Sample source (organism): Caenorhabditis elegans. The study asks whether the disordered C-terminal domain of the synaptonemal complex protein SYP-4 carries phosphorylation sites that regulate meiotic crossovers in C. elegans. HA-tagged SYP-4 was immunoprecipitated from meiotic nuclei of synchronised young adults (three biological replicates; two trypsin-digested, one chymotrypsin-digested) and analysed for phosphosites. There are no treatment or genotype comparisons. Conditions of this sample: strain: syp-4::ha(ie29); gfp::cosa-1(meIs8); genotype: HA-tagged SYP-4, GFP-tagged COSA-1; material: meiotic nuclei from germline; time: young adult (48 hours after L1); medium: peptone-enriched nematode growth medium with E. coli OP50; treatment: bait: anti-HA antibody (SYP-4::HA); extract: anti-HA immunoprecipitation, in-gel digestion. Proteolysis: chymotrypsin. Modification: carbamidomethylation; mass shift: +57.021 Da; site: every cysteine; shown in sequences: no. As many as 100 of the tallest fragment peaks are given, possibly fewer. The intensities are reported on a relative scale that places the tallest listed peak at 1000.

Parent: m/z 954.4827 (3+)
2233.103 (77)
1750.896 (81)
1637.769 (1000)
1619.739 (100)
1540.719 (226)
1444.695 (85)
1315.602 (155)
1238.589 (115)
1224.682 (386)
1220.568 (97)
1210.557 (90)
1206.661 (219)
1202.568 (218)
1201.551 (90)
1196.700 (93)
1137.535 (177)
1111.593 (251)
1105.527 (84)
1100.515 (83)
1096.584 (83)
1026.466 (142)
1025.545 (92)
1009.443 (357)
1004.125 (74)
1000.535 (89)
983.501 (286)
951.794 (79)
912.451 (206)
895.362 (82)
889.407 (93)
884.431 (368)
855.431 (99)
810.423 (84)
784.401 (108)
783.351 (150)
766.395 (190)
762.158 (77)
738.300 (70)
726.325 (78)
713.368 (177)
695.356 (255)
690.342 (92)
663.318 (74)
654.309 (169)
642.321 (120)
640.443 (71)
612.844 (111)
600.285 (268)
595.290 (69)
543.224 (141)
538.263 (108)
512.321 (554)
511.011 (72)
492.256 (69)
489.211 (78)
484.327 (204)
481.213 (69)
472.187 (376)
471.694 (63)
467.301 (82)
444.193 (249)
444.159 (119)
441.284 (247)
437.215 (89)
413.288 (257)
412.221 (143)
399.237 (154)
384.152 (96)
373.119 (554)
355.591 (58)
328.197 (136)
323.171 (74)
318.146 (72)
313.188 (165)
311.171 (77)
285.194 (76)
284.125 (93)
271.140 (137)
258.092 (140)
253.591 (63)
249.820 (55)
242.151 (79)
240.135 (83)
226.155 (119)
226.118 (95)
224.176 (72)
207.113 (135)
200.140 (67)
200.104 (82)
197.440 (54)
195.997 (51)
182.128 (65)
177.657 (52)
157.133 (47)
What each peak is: 855.431 -> y7; 912.451 -> y8; 1100.515 -> y10; 1201.551 -> y11; 1315.602 -> y12; 1540.719 -> y14; 1637.769 -> y15; 200.140 -> b2; 328.197 -> b4; 441.284 -> b5; 512.321 -> b6; 884.431 -> b9; 983.501 -> b10; 492.256 -> b10²⁺; 1111.593 -> b11; 1224.682 -> b12; 612.844 -> b12²⁺; 2233.103 -> b22; 1026.466 -> y9-NH3; 1619.739 -> y15-H2O; 1202.568 -> y22-NH3²⁺; 182.128 -> b2-H2O; 240.135 -> b3-NH3; 311.171 -> b4-NH3; 1206.661 -> b12-H2O; 413.288 -> a5; 484.327 -> a6; 200.104 -> internal-AGA; 242.151 -> internal-GAI; 284.125 -> internal-GPE; 313.188 -> internal-AGAI; 323.171 -> internal-PPQ; 373.119 -> internal-PCD; 412.221 -> internal-GPEK; 437.215 -> internal-PPQN; 444.159 -> internal-APCD; 472.187 -> internal-PCDV; 538.263 -> internal-PPQNT; 595.290 -> internal-PPQNTG; 600.285 -> internal-PCDVK; 713.368 -> internal-PCDVKL
Suggested sequence: KAGAIAPCDVKLPPQNTGMGPEKTSFF
Assignment confidence: high, 99%
PTMs: only the fixed ones
Elemental formula: C127H201N33O38S2
Theoretical neutral mass: 2860.4252 Da
Backbone bonds with an ion: 15 of 26
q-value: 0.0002
Organism: Caenorhabditis elegans
Observed mass: 2860.426 Da
Specificity: one end was not made by the enzyme
Order not shown by the fragments: K1-A2, G3-A4, P7-D9, P14-Q15, G18-M19, P21-E22, K23-F27